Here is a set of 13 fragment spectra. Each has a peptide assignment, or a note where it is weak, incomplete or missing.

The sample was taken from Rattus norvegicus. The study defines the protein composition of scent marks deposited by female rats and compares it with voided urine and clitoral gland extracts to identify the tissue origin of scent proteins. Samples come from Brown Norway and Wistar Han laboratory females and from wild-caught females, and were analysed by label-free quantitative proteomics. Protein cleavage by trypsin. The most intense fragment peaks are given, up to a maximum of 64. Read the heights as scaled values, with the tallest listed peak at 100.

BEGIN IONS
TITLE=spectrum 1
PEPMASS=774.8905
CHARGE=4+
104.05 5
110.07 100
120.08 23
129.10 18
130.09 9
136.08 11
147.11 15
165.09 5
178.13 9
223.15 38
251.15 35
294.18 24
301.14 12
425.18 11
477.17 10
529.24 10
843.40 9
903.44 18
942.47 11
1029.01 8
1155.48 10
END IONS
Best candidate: HLYDVQSVVLHPGSRPDSVEDDLMLFK [high]
Peak identities:
imm. H	110.07
a2+	223.15
b2+	251.15
y2+	294.18
imm. F	120.08
y16++	903.44
y1-H2O+	129.10
y1+	147.11
imm. Y	136.08
b8+	942.47
b4+	529.24
b7+	843.40
y1-NH3+	130.09
imm. M	104.05

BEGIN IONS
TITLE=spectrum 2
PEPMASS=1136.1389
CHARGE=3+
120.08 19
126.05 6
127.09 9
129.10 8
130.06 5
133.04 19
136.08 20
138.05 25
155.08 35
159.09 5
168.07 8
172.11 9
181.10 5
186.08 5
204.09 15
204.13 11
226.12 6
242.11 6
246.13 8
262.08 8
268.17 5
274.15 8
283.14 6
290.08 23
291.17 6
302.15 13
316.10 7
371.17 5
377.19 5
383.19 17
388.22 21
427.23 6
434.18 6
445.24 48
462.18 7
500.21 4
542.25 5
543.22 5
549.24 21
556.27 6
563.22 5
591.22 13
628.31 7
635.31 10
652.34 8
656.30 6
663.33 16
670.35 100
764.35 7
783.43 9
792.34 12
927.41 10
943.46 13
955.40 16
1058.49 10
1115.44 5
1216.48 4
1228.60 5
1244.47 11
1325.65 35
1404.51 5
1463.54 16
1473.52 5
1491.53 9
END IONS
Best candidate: GYRGDGWYC[Carbamidomethyl]EC[Carbamidomethyl]SPGFC[Carbamidomethyl]EPGLDC[Carbamidomethyl]LPQGPSGK [very high]
Peak identities:
y7+	670.35
y5+	445.24
int. PG	155.08
y13+	1325.65
int. C[Carbamidomethyl]E	290.08
y4+	388.22
b5+	549.24
imm. Y	136.08
imm. F	120.08
imm. C(cam)	133.04
int. PGLD	383.19
y13++	663.33
a12+	1463.54
b8+	955.40
y9+	943.46
int. PGF	302.15
int. PGFC[Carbamidomethyl]E	591.22
b7+	792.34
y2+	204.13
b10+	1244.47
a8+	927.41
y10+	1058.49
y8+	783.43
b12+	1491.53
int. PG-CO	127.09
int. C[Carbamidomethyl]E-CO	262.08
y7-H2O+	652.34
y1-H2O+	129.10
int. PGFC[Carbamidomethyl]	462.18
a7+	764.35
y6-NH3+	556.27
int. SPG	242.11
int. PGLDC[Carbamidomethyl]L	656.30
int. PQG	283.14
int. PQ	226.12
y5-H2O+	427.23
y3+	291.17
int. PGLDC[Carbamidomethyl]	543.22
b3+	377.19
b11+	1404.51
b12-H2O+	1473.52
int. PGL	268.17
imm. W	159.09
b9+	1115.44
y12+	1228.60
a10+	1216.48

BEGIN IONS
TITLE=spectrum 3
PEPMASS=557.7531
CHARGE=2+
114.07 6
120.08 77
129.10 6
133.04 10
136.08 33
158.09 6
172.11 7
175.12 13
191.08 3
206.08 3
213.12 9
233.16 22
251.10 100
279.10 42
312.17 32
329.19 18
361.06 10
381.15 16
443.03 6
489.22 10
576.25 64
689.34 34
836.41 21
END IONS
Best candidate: DYFISC[Carbamidomethyl]PGR [very high]
Peak identities:
a2+	251.10
imm. F	120.08
y5+	576.25
b2+	279.10
y6+	689.34
imm. Y	136.08
y3-NH3+	312.17
y7+	836.41
y3+	329.19
y1+	175.12
imm. C(cam)	133.04
y4+	489.22
y1-NH3+	158.09

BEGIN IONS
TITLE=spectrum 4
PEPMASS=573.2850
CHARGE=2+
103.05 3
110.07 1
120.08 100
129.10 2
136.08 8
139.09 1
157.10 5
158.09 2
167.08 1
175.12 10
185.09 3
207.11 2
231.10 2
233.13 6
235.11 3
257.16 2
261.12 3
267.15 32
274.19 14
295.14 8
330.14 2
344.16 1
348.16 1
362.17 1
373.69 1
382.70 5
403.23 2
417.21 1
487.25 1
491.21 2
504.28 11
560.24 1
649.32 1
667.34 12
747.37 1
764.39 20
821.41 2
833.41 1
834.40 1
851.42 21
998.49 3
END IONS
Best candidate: FFSPYTEVR [very high]
Peak identities:
imm. F	120.08
a2+	267.15
y7+	851.42
y6+	764.39
y2+	274.19
y5+	667.34
y4+	504.28
y1+	175.12
b2+	295.14
imm. Y	136.08
int. PY-CO	233.13
y6++	382.70
int. SP-CO	157.10
int. SP	185.09
int. PY	261.12
y8+	998.49
int. FS	235.11
y3+	403.23
int. SPY-H2O	330.14
y2-NH3+	257.16
y1-NH3+	158.09
int. TE	231.10
int. PYTE	491.21
int. FS-CO	207.11
int. PYT	362.17
y6-H2O++	373.69
y7-H2O++	417.21
y4-NH3+	487.25
int. SPY	348.16
int. SP-H2O	167.08
y7-NH3+	834.40
y7-H2O+	833.41
y6-NH3+	747.37
int. PYT-H2O	344.16
y5-H2O+	649.32

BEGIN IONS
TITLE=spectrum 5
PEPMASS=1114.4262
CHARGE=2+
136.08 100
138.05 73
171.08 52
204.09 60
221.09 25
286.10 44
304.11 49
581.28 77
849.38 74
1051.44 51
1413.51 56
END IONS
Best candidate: STDYGAGYSC[Carbamidomethyl]DSDMHGWYR [high]
Peak identities:
imm. Y	136.08
y4+	581.28
y6+	849.38
y11+	1413.51
b2-H2O+	171.08
y8+	1051.44
b3+	304.11
b3-H2O+	286.10
int. YG	221.09

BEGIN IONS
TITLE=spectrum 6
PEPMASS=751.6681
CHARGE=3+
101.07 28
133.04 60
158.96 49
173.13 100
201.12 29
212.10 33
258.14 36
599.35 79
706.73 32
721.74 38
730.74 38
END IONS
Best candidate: SIGTC[Carbamidomethyl]VELC[Carbamidomethyl]SGDQSC[Carbamidomethyl]PNIQK [low]
Peak identities:
a2+	173.13
y5+	599.35
imm. C(cam)	133.04
b3+	258.14
int. PN	212.10
b2+	201.12
imm. Q	101.07

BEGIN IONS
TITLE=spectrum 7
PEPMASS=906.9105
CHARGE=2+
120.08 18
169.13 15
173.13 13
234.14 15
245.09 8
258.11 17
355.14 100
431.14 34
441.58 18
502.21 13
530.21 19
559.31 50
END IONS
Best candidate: [Gln->pyro-Glu]-QMGMVFALDYDPVESK [high]
Peak identities:
y5+	559.31
b4+	431.14
b5+	530.21
imm. F	120.08
y2+	234.14

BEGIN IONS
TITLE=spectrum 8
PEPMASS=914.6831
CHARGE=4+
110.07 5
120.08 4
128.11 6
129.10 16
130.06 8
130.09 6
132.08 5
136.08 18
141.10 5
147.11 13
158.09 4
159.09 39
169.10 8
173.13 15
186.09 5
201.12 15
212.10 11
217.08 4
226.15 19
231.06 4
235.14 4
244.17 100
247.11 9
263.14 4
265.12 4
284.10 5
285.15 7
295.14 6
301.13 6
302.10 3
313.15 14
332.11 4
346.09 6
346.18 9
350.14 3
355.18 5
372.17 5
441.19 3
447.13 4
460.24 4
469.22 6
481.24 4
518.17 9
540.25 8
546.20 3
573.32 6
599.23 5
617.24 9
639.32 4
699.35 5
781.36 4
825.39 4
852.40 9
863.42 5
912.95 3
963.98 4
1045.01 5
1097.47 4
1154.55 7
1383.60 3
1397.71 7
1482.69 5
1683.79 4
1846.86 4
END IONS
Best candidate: VTDDDAPNTPAWNAVYTVVNDPDHQFTVITDPK [high]
Peak identities:
y2+	244.17
imm. W	159.09
y2-H2O+	226.15
imm. Y	136.08
y1-H2O+	129.10
a2+	173.13
b2+	201.12
int. PNT	313.15
y1+	147.11
int. PN	212.10
int. YT-H2O	247.11
b6+	617.24
int. AP	169.10
int. PAWNA	540.25
y12+	1397.71
int. NAV	285.15
int. WN	301.13
int. PAWN	469.22
y1-NH3+	130.09
int. PNT-H2O	295.14
y5+	573.32
int. DDD	346.09
b6-H2O+	599.23
int. AP-CO	141.10
int. PAW	355.18
y15++	863.42
y18++	1045.01
int. AWN	372.17
y12++	699.35
int. NA	186.09
imm. H	110.07
y4+	460.24
int. TD	217.08
int. PAWNAV	639.32
int. TDD	332.11
int. YT	265.12
int. VY	263.14
imm. F	120.08
int. DD	231.06
int. VY-CO	235.14
b11+	1097.47
int. PNTPA	481.24
int. NA-CO	158.09
int. TDDD	447.13
b5+	546.20
y16++	912.95
int. DDA	302.10
int. PDH	350.14

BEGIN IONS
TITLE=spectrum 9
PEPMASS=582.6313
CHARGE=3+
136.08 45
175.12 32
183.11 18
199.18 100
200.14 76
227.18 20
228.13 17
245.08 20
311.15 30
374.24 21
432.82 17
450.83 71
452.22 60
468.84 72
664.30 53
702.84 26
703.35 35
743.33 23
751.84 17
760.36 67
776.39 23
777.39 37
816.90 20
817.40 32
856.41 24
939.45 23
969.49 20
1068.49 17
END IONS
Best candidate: LLDELNRDIPDNYR [very high]
Peak identities:
a2+	199.18
int. LN-CO	200.14
y12++	760.36
y3+	452.22
y5+	664.30
imm. Y	136.08
y6+	777.39
y11++ isotope	703.35
y13++ isotope	817.40
y1+	175.12
y11++	702.84
b2+	227.18
int. DE	245.08
y13++	816.90
b8+	969.49
int. LN	228.13
y12-NH3++	751.84

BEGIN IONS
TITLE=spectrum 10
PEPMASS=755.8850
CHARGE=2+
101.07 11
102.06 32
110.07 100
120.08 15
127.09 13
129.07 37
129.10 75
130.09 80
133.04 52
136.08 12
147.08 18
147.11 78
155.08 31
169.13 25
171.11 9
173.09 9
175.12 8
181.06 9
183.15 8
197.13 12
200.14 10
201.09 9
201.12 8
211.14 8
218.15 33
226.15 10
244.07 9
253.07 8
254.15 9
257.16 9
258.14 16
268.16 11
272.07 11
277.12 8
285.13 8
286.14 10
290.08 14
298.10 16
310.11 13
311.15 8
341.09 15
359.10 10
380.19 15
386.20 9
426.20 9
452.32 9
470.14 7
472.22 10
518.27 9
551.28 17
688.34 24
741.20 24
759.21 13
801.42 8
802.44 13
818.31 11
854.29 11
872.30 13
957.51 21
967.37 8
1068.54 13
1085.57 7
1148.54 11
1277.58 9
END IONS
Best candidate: GDGPVQGVIHFEQK [high]
Peak identities:
imm. H	110.07
y1-NH3+	130.09
y1+	147.11
y1-H2O+	129.10
imm. E	102.06
y5+	688.34
y8+	957.51
y4+	551.28
y2-NH3+	258.14
imm. F	120.08
y9-NH3+	1068.54
imm. Q	101.07
y2-H2O+	257.16
int. GPV	254.15
b5+	426.20
y3-H2O+	386.20
y6+	801.42
y9+	1085.57

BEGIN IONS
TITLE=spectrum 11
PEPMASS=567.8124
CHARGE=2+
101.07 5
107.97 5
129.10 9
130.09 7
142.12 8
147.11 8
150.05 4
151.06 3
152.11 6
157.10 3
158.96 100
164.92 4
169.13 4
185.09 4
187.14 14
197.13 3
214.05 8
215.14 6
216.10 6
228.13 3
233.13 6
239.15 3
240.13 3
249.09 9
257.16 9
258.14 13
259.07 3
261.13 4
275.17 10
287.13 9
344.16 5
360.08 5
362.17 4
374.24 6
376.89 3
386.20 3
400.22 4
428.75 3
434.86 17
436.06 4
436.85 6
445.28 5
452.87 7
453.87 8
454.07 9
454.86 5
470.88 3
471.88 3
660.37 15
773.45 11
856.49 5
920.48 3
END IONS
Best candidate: LTM[Oxidation]LSQAVQK [very high]
Peak identities:
y6+	660.37
a2+	187.14
y2-NH3+	258.14
y7+	773.45
y2+	275.17
y1-H2O+	129.10
int. SQA	287.13
y2-H2O+	257.16
y1+	147.11
y1-NH3+	130.09
b2+	215.14
y3+	374.24
y8-CH4SO+	856.49
imm. Q	101.07
b3-H2O+	344.16
y4+	445.28
b3+	362.17
int. LSQA	400.22
y8+	920.48
b2-H2O+	197.13
int. SQAV	386.20

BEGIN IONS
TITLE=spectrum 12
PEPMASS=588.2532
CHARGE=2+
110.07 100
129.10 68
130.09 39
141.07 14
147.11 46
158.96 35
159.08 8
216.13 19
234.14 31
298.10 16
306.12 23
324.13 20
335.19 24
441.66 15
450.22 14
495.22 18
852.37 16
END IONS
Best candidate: GEHC[Carbamidomethyl]EIDTSK [very high]
Peak identities:
imm. H	110.07
y1-H2O+	129.10
y1+	147.11
y1-NH3+	130.09
y2+	234.14
y3+	335.19
b3-H2O+	306.12
b3+	324.13
y2-H2O+	216.13
y8++	495.22
b5-H2O++	298.10
y7+	852.37
y4+	450.22
a2+	159.08

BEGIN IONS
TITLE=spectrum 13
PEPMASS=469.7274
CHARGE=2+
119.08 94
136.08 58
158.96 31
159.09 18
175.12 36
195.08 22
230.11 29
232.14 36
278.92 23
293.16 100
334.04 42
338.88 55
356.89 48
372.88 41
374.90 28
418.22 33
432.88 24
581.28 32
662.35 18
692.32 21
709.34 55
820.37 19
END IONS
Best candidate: TQQYWGR [very high]
Peak identities:
imm. Y	136.08
y5+	709.34
y2+	232.14
y1+	175.12
y3+	418.22
y4+	581.28
b2+	230.11
y5-NH3+	692.32
y6-NH3+	820.37
imm. W	159.09